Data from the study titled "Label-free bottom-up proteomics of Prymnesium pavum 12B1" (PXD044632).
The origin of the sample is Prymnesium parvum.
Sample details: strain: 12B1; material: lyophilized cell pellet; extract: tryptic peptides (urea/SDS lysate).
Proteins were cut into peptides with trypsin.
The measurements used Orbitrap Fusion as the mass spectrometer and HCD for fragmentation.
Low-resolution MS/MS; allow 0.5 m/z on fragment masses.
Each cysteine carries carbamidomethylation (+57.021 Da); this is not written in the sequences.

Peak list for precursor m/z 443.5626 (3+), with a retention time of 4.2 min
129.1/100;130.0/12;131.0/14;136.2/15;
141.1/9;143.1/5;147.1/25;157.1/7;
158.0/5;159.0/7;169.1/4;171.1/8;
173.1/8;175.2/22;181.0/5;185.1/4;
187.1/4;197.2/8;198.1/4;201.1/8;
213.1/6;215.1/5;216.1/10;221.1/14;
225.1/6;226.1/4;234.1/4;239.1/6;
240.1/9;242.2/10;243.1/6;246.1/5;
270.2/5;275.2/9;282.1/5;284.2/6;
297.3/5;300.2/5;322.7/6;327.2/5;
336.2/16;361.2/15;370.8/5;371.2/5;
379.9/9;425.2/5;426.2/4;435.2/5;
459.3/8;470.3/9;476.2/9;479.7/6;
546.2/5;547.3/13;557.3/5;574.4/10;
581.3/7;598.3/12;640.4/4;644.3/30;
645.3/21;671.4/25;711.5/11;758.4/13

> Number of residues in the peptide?
It contains 12 residues.

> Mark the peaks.
y1+ 175.2, y3+ 361.2, y4+ 476.2, y5+ 547.3, y6+ 644.3, y6++ 322.7, y9++ 479.7, b2+ 242.2, b3+ 371.2, b5+ 557.3, y1-H2O+ 157.1, b2-NH3+ 225.1

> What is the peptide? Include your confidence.
KLEGEKPADGER (prob. 99%)

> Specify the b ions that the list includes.
b2, b3 and b5.

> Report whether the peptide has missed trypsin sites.
The count is 1, after K1.

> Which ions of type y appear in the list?
y1, y3, y4, y5, y6 and y9.